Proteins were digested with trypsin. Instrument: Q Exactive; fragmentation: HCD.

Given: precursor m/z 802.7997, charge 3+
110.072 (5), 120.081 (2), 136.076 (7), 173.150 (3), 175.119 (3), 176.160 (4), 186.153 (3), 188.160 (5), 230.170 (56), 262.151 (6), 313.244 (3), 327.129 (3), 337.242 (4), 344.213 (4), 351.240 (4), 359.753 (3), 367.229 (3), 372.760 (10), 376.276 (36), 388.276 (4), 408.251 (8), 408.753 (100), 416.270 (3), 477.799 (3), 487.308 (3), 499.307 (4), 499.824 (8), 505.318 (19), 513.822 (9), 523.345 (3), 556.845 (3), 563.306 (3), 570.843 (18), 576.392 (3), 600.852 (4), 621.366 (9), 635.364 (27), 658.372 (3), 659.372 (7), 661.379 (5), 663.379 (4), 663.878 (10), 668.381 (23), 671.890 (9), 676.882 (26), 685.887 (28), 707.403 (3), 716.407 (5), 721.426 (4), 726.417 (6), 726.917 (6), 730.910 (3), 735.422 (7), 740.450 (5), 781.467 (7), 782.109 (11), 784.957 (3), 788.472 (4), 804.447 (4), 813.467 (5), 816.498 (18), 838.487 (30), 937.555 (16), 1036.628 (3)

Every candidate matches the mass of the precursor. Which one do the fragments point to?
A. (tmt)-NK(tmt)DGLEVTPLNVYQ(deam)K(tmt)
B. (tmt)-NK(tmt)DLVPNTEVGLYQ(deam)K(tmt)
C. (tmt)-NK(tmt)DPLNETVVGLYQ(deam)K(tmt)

Candidate C: (tmt)-NK(tmt)DPLNETVVGLYQ(deam)K(tmt).

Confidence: 99%
Assigned peaks: {"376.276": "y1", "505.318": "y2", "668.381": "y3", "781.467": "y4", "838.487": "y5", "937.555": "y6", "1036.628": "y7", "344.213": "b1", "351.240": "b2(2+)", "816.498": "b3", "408.753": "b3(2+)", "513.822": "b5(2+)", "570.843": "b6(2+)", "635.364": "b7(2+)", "685.887": "b8(2+)", "735.422": "b9(2+)", "784.957": "b10(2+)", "813.467": "b11(2+)", "487.308": "y2-H2O", "676.882": "b8-H2O(2+)", "726.417": "b9-H2O(2+)", "136.076": "imm. Y", "230.170": "whole tag", "726.917": "b9-H2O(2+) iso1"}